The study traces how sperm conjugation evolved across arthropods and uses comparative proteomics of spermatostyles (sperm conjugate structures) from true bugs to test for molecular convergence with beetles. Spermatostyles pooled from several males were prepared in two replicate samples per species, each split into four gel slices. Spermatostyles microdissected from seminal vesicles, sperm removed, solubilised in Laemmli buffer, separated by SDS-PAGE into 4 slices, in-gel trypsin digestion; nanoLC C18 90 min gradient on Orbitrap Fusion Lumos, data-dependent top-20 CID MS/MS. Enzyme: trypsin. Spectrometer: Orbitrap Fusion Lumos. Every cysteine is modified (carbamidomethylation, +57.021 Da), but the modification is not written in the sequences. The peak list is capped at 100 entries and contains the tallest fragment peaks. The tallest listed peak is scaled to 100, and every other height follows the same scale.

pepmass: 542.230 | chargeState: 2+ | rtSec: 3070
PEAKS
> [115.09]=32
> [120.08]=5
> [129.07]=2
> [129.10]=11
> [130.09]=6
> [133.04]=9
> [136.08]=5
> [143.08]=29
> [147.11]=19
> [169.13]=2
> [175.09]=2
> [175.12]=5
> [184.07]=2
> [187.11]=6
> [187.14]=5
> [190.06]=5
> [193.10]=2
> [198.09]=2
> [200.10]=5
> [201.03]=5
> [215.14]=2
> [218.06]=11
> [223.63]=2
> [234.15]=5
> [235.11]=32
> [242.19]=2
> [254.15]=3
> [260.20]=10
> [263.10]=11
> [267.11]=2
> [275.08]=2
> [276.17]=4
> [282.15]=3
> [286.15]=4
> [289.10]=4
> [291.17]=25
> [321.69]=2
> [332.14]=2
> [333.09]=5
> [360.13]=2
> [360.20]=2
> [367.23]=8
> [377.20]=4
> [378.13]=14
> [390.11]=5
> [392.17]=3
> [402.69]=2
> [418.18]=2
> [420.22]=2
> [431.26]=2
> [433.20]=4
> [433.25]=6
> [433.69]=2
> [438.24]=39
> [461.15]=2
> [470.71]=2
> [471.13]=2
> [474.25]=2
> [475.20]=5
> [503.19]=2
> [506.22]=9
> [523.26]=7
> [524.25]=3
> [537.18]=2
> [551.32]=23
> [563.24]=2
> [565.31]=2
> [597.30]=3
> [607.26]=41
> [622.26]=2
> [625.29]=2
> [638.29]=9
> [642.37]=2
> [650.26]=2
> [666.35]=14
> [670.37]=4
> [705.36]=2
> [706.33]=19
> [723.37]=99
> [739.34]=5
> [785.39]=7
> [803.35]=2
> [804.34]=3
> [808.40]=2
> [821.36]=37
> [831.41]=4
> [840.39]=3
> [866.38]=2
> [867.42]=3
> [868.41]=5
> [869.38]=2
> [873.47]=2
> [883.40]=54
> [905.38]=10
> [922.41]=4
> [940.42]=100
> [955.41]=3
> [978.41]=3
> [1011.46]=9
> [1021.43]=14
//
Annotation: 120.08 -> immonium F, 133.04 -> immonium C(cam), 175.12 -> y1+, 235.11 -> a2+, 263.10 -> b2+, 378.13 -> b3+, 392.17 -> y3+, 506.22 -> y4+, 607.26 -> y5+, 706.33 -> y6+, 803.35 -> y7-H2O+, 821.36 -> y7+
Candidates, best first:
  DFDVTNCGR	0.99
Modified residues: only the fixed ones | Elemental formula: C43H66N14O17S | Calculated monoisotopic mass: 1082.4451 Da | Intensity explained: 20% | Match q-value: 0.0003 | Observed mass: 1082.445 Da | Residues whose order the peaks leave open: D1-F2, C7-G8
Probable co-eluting peptide: AAGCGDIFGSK (2+), giving 143.08 -> b2+, 147.11 -> y1+, 200.10 -> b3+, 234.15 -> y2+, 291.17 -> y3+, 438.24 -> y4+, 551.32 -> y5+, 666.35 -> y6+, 723.37 -> y7+, 883.40 -> y8+, 940.42 -> y9+, 1011.46 -> y10+